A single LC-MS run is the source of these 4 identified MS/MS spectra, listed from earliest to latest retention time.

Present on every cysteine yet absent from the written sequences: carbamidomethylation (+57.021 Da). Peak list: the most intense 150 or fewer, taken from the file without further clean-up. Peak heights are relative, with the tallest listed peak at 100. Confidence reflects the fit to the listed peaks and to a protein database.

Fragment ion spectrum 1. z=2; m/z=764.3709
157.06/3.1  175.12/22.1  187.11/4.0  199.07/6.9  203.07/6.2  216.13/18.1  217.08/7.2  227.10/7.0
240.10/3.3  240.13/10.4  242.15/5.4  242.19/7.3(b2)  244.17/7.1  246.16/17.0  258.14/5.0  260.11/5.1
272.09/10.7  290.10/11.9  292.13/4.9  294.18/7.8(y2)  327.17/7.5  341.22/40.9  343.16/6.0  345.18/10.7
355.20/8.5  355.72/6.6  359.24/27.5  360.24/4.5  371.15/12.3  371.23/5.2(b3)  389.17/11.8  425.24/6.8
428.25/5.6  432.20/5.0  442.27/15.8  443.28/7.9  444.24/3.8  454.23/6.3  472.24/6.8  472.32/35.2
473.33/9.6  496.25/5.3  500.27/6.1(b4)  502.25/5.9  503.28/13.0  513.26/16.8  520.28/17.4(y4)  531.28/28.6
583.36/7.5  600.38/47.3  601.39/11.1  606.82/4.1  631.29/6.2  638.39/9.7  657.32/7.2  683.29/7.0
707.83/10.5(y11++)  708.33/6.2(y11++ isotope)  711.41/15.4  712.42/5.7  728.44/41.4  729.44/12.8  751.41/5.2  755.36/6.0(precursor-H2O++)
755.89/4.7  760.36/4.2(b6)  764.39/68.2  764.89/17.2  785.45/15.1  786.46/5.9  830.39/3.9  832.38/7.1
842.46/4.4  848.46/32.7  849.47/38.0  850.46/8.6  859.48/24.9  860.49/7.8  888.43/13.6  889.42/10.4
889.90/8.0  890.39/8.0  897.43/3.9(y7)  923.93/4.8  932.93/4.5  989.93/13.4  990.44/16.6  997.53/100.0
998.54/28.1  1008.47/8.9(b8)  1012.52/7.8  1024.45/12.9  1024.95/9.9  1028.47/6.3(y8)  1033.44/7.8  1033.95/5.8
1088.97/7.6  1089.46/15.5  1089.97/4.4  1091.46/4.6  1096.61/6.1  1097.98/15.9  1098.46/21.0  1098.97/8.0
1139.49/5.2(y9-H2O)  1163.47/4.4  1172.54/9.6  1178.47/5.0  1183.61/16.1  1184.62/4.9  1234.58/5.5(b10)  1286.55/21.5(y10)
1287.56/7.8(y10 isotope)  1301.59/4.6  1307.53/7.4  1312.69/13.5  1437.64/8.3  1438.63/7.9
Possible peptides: {"IKEEMETFPEKF": 0.90}
Mass error: -3.6 ppm | Intensity explained: 9% | Source protein: Proteasome (prosome, macropain) assembly chaperone 4 (Psmg4, G3GZ09)
Further peaks fit a co-eluting peptide: SDSVIEKEPEADHPQDSNSEMQQILAR/4 at m/z 764.11, with y1 175.12; b2 203.07; y2 246.16; b3 290.10; y3 359.24; b4 389.17; y4 472.32; b5 502.25; y5 600.38; b6 631.29; y6 728.44; y7 859.48; b8 888.43; b13 1437.64

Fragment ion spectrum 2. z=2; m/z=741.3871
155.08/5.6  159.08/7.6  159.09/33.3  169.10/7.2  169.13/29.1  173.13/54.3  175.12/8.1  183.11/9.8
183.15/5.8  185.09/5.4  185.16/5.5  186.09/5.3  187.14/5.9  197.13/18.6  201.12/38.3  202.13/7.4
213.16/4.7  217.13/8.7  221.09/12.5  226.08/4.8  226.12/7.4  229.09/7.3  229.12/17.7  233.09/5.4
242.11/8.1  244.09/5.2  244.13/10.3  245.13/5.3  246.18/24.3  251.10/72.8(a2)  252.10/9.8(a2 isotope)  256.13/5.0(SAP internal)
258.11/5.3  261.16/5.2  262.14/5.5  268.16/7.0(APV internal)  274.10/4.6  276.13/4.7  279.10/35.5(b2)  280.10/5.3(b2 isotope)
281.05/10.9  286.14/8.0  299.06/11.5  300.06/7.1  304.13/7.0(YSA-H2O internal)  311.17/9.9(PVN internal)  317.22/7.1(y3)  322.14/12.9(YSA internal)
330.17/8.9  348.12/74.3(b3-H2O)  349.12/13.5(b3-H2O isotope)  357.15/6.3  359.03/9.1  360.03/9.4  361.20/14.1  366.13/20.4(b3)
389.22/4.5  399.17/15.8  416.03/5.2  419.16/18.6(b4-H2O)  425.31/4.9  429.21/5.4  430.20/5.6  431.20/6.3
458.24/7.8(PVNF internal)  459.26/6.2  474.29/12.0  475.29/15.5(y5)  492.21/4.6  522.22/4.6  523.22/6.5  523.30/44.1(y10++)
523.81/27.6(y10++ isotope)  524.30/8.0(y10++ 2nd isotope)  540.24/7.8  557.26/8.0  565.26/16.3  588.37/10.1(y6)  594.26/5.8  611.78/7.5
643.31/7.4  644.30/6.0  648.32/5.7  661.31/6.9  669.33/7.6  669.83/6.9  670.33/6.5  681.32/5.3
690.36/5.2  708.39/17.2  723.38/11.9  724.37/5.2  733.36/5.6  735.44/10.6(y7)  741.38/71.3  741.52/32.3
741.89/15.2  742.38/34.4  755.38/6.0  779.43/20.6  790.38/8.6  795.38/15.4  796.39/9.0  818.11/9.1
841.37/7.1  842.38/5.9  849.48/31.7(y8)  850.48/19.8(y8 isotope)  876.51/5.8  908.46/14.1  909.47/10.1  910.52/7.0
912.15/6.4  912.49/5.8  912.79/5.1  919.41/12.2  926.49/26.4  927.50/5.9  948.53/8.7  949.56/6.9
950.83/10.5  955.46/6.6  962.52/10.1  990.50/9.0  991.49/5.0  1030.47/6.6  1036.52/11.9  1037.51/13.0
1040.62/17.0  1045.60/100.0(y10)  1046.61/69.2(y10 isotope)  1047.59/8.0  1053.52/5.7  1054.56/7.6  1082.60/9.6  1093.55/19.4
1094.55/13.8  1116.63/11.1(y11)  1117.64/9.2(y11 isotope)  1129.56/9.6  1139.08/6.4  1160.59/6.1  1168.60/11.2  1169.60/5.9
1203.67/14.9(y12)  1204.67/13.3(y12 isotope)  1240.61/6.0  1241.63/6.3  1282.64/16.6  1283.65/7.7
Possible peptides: {"DYSAPVNFISAGLK": 0.99}
Mass error: +2.3 ppm | Intensity explained: 35% | Source protein: Tuftelin-interacting protein 11 (Tfip11, G3HTC0)

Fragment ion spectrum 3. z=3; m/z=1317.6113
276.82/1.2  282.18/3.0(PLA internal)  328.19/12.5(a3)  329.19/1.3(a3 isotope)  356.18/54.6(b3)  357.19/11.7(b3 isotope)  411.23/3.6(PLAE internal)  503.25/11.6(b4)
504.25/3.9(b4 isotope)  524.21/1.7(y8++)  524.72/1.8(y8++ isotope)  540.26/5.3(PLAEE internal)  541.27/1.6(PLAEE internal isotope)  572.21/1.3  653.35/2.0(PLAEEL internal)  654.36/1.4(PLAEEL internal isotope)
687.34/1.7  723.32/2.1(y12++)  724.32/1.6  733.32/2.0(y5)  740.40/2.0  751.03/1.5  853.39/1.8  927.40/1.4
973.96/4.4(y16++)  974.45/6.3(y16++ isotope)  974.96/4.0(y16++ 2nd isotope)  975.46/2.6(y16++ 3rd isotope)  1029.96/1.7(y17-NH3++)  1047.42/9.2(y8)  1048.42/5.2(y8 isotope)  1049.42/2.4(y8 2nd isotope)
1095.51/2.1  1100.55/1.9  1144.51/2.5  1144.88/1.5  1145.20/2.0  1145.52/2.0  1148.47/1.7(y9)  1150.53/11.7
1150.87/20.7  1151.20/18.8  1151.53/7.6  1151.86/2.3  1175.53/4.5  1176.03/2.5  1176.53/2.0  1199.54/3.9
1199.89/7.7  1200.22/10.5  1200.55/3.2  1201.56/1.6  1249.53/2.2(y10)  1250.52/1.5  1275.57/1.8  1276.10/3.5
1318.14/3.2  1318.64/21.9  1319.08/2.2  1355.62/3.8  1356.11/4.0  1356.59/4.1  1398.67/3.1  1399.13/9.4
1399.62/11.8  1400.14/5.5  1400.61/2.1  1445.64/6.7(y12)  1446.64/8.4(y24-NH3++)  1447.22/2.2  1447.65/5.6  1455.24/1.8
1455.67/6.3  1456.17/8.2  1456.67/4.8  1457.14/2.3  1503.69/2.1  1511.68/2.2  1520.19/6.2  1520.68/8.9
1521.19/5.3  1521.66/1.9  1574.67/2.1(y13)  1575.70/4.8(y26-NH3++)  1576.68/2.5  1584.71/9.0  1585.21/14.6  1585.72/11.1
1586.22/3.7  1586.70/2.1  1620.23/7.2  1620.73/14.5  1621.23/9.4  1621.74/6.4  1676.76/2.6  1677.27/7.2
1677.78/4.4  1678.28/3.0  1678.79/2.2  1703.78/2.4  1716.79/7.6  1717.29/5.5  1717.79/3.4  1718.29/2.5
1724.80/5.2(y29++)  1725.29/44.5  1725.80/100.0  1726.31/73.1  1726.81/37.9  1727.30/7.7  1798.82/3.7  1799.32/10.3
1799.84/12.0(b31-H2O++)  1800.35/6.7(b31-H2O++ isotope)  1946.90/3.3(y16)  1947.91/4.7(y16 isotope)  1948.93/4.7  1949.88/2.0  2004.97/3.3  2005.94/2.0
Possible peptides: {"(ac)-AELFPLAEELSCSICLEPFKEPVTTPCGHNFCR": 0.90}
Mass error: -0.7 ppm | Intensity explained: 24%

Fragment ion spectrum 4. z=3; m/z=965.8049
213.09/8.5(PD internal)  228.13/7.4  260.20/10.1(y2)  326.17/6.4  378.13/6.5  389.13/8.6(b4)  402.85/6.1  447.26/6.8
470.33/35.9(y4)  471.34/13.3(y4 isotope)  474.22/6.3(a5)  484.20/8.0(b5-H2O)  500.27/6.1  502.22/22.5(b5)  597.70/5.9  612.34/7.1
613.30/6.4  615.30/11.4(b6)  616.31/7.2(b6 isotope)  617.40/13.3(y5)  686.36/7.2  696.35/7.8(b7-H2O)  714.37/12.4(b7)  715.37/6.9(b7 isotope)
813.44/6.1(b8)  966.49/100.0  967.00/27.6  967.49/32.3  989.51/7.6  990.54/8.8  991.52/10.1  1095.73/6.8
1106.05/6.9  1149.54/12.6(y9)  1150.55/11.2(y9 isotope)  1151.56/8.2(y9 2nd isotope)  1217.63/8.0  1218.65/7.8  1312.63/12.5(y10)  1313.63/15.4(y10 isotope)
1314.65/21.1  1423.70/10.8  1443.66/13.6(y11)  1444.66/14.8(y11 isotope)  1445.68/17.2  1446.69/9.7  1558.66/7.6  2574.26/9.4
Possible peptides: {"DGDTLIVVSNPDLLMYCDQEFPILK": 0.90}
Mass error: -5.3 ppm | Intensity explained: 43%

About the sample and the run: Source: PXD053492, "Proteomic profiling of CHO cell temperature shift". Sampled organism(s): Cricetulus griseus. The sample: strain: CHO-K1 (monoclonal antibody producing); material: cells; medium: SFM-II; treatment: 37 °C (no shift). Digestion of the proteins employed trypsin. Instrument = Orbitrap Eclipse; fragmentation = HCD.